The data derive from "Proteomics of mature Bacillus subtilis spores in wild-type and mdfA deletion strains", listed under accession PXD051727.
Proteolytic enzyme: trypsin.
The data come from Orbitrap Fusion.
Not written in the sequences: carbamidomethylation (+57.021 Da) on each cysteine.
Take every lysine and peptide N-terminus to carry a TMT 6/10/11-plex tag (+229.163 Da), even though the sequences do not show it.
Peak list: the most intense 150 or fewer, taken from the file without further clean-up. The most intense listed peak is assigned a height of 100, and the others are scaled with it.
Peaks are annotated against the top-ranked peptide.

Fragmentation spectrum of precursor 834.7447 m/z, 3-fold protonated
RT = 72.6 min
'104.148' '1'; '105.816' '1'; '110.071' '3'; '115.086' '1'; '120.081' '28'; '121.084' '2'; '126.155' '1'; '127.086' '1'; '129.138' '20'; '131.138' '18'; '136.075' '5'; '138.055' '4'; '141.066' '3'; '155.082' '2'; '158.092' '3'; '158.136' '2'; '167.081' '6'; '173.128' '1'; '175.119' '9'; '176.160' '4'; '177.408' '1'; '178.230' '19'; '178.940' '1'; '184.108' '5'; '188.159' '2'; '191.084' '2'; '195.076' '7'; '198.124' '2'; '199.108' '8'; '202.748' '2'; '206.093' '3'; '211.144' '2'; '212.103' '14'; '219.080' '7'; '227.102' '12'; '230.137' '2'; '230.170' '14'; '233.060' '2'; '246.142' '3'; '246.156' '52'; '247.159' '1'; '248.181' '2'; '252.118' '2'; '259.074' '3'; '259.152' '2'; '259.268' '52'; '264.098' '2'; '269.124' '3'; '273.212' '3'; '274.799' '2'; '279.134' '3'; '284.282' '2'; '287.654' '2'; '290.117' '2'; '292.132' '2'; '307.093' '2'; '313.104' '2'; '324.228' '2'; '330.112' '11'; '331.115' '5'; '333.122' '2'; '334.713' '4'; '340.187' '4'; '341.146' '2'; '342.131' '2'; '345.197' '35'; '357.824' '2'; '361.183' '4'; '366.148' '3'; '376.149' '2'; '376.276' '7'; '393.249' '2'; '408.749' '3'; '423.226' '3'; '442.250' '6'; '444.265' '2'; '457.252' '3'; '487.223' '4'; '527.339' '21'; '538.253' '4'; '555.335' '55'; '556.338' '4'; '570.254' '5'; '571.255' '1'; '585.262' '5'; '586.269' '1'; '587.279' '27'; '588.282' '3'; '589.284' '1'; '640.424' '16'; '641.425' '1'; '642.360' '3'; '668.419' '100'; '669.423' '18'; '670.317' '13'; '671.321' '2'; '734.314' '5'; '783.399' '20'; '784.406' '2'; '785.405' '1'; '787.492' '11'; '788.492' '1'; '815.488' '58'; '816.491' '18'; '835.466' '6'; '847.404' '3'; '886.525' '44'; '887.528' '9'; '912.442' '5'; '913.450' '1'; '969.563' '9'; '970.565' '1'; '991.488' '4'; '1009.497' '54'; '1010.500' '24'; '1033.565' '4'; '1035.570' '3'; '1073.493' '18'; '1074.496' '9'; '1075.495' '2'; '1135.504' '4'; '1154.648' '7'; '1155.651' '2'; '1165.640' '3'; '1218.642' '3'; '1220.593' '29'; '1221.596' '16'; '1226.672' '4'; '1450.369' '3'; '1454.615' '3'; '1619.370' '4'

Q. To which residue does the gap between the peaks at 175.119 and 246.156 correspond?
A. Measured gap 71.037 versus residue mass 71.037: a match to alanine (A).

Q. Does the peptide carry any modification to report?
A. Yes, it carries oxidation on M7 and oxidation on M15.

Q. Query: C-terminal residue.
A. R, arginine.

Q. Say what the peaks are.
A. y1 +R (175.119), y2 +A (246.156), y3 +D (361.183), y5 +PE (587.279), y6 +M[Oxidation] (734.314), y7 +I (847.404), y9 +PE (1073.493), b1 +D (345.197), b2 +P (442.250), b3 +I (555.335), b4 +I (668.419), b5 +F (815.488), b6 +A (886.525), b7 +M[Oxidation] (1033.565), b9 +AN (1218.642), y1-NH3 (158.092), y5-NH3 (570.254), y6-CH4SO (670.317), y7-CH4SO (783.399), y8-CH4SO (912.442), y9-CH4SO (1009.497), y10-H2O²⁺ (585.262), y11-CH4SO (1220.593), b7-CH4SO (969.563), b9-CH4SO (1154.648), a3 (527.339), a4 (640.424), a5 (787.492), internal NP-CO (184.108), internal AM[Oxidation]-CO (191.084), internal PE-CO (199.108), internal PI (211.144), internal NP (212.103), internal AM[Oxidation] (219.080), internal PE (227.102), internal AM[Oxidation]A (290.117), internal PII (324.228), internal M[Oxidation]AN (333.122), internal PEI (340.187), internal NPE (341.146), internal PED (342.131), internal FAM[Oxidation] (366.148), internal PEIM[Oxidation] (487.223), F immonium (120.081), whole tag (230.170), tag reporter (129.138), tag reporter (131.138), F immonium iso1 (121.084), y2 iso1 (247.159), b3 iso1 (556.338), y5-NH3 iso1 (571.255), y5 iso1 (588.282), y5 iso2 (589.284), a4 iso1 (641.425), b4 iso1 (669.423), y6-CH4SO iso1 (671.321), y7-CH4SO iso1 (784.406), y7-CH4SO iso2 (785.405), a5 iso1 (788.492), b5 iso1 (816.491), b6 iso1 (887.528), y8-CH4SO iso1 (913.450), b7-CH4SO iso1 (970.565), y9-CH4SO iso1 (1010.500), y9 iso1 (1074.496), y9 iso2 (1075.495), b9-CH4SO iso1 (1155.651), y11-CH4SO iso1 (1221.596)

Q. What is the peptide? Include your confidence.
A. DPIIFAM[Oxidation]ANPNPEIM[Oxidation]PEDAR
Conf.: almost certain
Other possibilities: none

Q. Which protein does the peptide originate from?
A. Bifunctional malic/malolactic enzyme (ytsJ, O34962), residues 278 to 297.

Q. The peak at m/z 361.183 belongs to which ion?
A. The ion y3 gives the peak at m/z 361.183; it corresponds to the last 3 residues (DAR), charge 1+.

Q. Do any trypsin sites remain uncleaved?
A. Zero missed sites.